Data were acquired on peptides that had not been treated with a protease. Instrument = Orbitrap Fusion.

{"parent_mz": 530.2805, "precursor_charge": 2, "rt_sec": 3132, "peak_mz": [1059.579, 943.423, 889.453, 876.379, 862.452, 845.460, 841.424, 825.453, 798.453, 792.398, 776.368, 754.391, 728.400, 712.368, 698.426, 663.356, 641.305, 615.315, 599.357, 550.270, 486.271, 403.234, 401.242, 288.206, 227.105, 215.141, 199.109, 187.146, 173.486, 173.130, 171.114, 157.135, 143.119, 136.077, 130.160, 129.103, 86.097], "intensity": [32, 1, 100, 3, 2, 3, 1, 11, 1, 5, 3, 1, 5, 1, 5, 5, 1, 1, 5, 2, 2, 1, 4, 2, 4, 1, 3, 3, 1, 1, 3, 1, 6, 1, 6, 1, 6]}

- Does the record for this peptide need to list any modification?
  Yes. To report: oxidation on M6.

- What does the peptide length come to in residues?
  Number of residues: 9.

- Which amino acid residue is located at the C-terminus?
  The residue is leucine or isoleucine (L/I).

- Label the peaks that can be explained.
  288.206: y2 +RI, 403.234: y3 +D, 550.270: y4 +M(+15.99), 663.356: y5 +I, 792.398: y6 +E, 889.453: y7 +P, 171.114: b2 +AV, 486.271: y4-CH4SO, 599.357: y5-CH4SO, 728.400: y6-CH4SO, 825.453: y7-CH4SO, 143.119: a2, 199.109: internal PE-CO, 227.105: internal PE, 86.097: imm(L/I)

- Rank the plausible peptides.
  AVPEIM(+15.99)DRI
P(correct): 0.99

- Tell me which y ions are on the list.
  y2, y3, y4, y5, y6 and y7.

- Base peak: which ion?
  Peak at m/z 889.453, assigned y7: the last 7 residues (PEIMDRI), charge 1+.